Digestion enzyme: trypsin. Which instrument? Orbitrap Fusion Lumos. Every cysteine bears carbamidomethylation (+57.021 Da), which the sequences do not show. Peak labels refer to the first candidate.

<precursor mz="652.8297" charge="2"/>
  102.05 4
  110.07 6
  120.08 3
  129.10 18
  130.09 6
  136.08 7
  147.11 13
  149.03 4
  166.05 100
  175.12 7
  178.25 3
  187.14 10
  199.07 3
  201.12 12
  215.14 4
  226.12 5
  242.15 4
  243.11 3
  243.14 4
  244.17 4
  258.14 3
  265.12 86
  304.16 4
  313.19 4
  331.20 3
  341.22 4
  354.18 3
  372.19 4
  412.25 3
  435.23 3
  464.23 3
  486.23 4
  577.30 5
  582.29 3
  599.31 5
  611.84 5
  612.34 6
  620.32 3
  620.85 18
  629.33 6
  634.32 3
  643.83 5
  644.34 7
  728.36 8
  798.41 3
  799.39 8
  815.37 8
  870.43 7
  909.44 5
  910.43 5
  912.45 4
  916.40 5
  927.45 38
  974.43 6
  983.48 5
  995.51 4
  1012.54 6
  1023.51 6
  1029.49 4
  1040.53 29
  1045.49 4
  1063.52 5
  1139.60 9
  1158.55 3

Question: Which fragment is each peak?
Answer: y1 = 166.05, y2 = 265.12, y4 = 435.23, y6 = 577.30, b2 = 243.14, b3 = 372.19, b4 = 486.23, b5 = 599.31, b6 = 728.36, b7 = 799.39, b8 = 870.43, b9 = 927.45, b9 2+ = 464.23, b10 = 1040.53, b11 = 1139.60, y2-CH4SO = 201.12, y10-NH3 = 1045.49, b2-NH3 = 226.12, b3-H2O = 354.18, b5-NH3 = 582.29, b9-H2O = 909.44, b9-NH3 = 910.43, b10-NH3 = 1023.51, a10 = 1012.54, internal-AGI = 242.15, internal-KE = 258.14, internal-AAGI = 313.19, internal-AGIV = 341.22, imm E = 102.05

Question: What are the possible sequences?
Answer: NKENLEAAGIVM(+15.99)
ID confidence: very high, 99%

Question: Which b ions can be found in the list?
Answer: b2, b3, b4, b5, b6, b7, b8, b9, b10 and b11.

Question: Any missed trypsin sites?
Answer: The sequence shows 1: after K2.

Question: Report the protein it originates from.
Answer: Gliding motility protein GldM (CTM58_06745, A0A2G9IHS1), residues 118 to 129 (not unique: other genes encoding it, 9).